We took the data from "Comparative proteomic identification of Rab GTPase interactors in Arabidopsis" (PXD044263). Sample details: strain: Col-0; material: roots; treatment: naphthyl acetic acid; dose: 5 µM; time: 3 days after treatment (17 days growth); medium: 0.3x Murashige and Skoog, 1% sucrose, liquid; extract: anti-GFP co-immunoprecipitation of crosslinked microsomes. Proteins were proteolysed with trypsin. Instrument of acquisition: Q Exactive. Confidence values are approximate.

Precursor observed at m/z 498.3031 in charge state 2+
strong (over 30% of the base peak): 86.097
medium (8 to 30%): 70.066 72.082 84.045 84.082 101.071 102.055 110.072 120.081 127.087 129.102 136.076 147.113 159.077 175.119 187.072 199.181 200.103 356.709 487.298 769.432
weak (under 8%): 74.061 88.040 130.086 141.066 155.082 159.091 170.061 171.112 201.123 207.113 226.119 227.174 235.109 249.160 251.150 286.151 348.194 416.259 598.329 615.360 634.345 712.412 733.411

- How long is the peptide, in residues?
  9 residues long.

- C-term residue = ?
  R, that is, arginine.

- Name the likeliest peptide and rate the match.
  - LLGPQALQR - 99%

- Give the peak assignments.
  86.097,L/I immonium
769.432,y7
70.066,P immonium
199.181,a2
175.119,y1
487.298,y4
101.071,Q immonium
356.709,y6^2+
84.045,Q-NH3 immonium
200.103,internal QA
127.087,internal GP-CO
615.360,y5
155.082,internal GP
712.412,y6
227.174,b2
416.259,y3
348.194,y6-NH3^2+
226.119,internal PQ
286.151,y2-NH3
598.329,y5-NH3
171.112,internal LG

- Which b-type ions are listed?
  b2.